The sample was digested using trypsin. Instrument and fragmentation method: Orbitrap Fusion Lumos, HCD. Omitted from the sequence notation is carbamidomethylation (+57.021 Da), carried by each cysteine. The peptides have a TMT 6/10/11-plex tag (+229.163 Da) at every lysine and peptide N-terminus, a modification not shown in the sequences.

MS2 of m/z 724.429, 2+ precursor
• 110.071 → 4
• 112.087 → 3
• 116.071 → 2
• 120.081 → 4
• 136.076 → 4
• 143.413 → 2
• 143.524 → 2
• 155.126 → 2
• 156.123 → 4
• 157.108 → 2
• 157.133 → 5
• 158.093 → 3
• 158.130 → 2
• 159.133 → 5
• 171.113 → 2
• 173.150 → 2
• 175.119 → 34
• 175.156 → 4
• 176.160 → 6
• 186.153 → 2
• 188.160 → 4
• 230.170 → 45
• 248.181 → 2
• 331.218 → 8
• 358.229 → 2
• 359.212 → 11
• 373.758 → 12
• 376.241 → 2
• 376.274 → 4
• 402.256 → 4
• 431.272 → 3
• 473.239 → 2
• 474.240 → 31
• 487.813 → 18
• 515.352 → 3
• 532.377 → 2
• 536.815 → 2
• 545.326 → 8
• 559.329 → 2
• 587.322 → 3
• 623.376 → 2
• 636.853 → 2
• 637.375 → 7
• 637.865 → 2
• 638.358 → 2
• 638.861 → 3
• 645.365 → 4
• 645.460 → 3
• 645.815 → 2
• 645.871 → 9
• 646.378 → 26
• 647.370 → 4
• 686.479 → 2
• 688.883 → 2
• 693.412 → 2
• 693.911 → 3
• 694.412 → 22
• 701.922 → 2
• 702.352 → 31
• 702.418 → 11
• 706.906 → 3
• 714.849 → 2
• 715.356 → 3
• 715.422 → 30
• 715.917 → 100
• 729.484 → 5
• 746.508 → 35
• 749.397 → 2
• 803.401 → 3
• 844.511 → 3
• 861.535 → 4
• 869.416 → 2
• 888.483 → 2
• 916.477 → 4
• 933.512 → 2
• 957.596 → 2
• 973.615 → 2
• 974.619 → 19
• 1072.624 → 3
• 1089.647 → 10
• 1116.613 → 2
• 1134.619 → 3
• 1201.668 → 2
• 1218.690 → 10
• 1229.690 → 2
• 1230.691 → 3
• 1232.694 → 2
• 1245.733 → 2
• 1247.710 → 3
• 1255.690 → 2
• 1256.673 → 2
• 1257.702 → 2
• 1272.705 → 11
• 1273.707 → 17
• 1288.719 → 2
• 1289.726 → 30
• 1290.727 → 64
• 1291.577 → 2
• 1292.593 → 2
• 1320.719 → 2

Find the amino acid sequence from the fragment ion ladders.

Precursor at m/z 724.429 and 2+, hence neutral mass 1446.843 Da.

y series read C-terminus first; origin at water plus a proton (19.018):
y1 175.119: +156.101 = R
y2 532.377: +357.258 = K(+229.16)
y3 645.460: +113.083 = L/I
y4 746.508: +101.048 = T
y5 861.535: +115.027 = D
y6 974.619: +113.084 = L/I
y7 1089.647: +115.028 = D
Gap from the last y ion to MH+: 358.20 = E with the terminal +229.16

Reading from the N-terminal end, the b series starts at a proton (1.007):
b1 359.212: +358.205 = E with the terminal +229.16
b2 474.240: +115.028 = D
b3 587.322: +113.082 = L/I
b4 702.352: +115.030 = D
b5 803.401: +101.049 = T
b6 916.477: +113.076 = L/I
From the final b ion to the full peptide (MH+, water subtracted): 513.36 = possibly K(+229.16) + R (order not shown)

The match is EDLDTLKR (calculated mass 1446.845 Da). Telling L from I takes more than these masses.

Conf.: 99%
Marked peaks: 715.917: parent-NH3++, 230.170: cleaved tag, 746.508: y4, 175.119: y1, 474.240: b2, 702.352: b4, 715.422: parent-H2O++, 974.619: y6, 487.813: y6++, 373.758: y4++, 359.212: b1, 1089.647: y7, 545.326: y7++, 331.218: a1, 637.375: b7++, 729.484: y4-NH3, 861.535: y5, 916.477: b6, 844.511: y5-NH3, 645.460: y3, 587.322: b3, 803.401: b5, 112.087: Imm-R-NH3, 158.093: y1-NH3, 431.272: y5++, 1072.624: y7-NH3, 515.352: y2-NH3, 957.596: y6-NH3, 157.108: y1-H2O, 532.377: y2, 536.815: y7-NH3++, 559.329: a3, 888.483: a6